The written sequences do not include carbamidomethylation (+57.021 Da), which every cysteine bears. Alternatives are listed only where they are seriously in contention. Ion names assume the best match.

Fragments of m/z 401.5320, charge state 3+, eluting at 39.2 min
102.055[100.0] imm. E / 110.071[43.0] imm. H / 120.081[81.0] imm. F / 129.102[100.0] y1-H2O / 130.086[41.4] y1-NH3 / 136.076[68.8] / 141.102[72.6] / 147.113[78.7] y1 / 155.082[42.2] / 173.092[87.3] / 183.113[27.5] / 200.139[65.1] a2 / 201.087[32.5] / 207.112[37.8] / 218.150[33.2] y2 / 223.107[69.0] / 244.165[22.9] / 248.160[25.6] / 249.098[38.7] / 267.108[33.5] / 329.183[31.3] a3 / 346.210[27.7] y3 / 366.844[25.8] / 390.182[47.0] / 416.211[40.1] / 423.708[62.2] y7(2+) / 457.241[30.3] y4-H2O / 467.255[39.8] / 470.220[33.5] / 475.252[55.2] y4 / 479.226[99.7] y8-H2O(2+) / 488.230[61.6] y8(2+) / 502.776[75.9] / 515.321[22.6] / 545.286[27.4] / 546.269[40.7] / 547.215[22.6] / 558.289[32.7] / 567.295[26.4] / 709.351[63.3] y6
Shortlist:
  NLEHSFEQAK (confident)
Modified residues: none
Chemical formula: C52H79N15O18
Theoretical neutral mass: 1201.5728 Da
Matched intensity: 50%
Cleavages seen: 7 of 9
From protein: Cell division protein FtsA (ftsA, A0A139KTW5)
Residues: 167-176
Observed mass: 1201.574 Da
Stretches of unproven order: N1-L2, S5-F6

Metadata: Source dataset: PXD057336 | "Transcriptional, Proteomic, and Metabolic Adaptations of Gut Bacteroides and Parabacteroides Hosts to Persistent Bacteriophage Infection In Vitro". Digestion: trypsin. The mass spectrometer used was Orbitrap Exploris 480, with HCD as the fragmentation method.